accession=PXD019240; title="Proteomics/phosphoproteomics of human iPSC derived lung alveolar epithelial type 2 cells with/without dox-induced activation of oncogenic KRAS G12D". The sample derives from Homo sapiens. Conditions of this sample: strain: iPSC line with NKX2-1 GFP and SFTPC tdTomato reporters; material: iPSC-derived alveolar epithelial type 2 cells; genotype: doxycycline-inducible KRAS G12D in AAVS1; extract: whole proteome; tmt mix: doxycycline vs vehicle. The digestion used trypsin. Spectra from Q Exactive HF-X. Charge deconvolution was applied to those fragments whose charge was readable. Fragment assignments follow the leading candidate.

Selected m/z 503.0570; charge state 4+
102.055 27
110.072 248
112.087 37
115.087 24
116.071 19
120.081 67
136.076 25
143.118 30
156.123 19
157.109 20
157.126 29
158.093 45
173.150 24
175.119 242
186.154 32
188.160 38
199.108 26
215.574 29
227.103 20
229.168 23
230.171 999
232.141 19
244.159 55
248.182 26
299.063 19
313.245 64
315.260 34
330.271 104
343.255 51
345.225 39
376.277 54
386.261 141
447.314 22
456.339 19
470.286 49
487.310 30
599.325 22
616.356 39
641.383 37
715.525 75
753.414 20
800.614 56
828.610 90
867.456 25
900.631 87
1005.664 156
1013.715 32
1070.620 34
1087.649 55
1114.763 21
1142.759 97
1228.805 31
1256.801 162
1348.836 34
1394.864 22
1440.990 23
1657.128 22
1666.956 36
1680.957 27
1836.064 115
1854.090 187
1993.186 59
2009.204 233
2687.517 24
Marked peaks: {"175.12": "y1 +R", "487.31": "y4 +GVR", "244.16": "y4²⁺", "616.36": "y5 +E", "753.41": "y6 +H", "867.46": "y7 +N", "1666.96": "y12", "343.26": "b1 +[TMT6plex]-I", "456.34": "b2 +I", "900.63": "b4 +SK[TMT6plex]", "1013.72": "b5 +I", "1142.76": "b6 +E", "1256.80": "b7 +N", "157.11": "y1-H2O", "158.09": "y1-NH3", "470.29": "y4-NH3", "599.33": "y5-NH3", "315.26": "a1", "1114.76": "a6", "1228.81": "a7", "2009.20": "precursor", "102.06": "imm. E", "110.07": "imm. H", "112.09": "imm. R-NH3", "230.17": "cleaved tag"}
Match: [TMT6plex]-IISK[TMT6plex]IENHEGVRR, high, 99%
Mods: a TMT 6/10/11-plex tag on the N-terminus and a TMT 6/10/11-plex tag on K4
Formula: C82[13C]8H155N25[15N]2O24
Cleavages seen: 9 of 12
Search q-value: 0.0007
Protein's organism: Homo sapiens
Precursor neutral mass: 2008.199 Da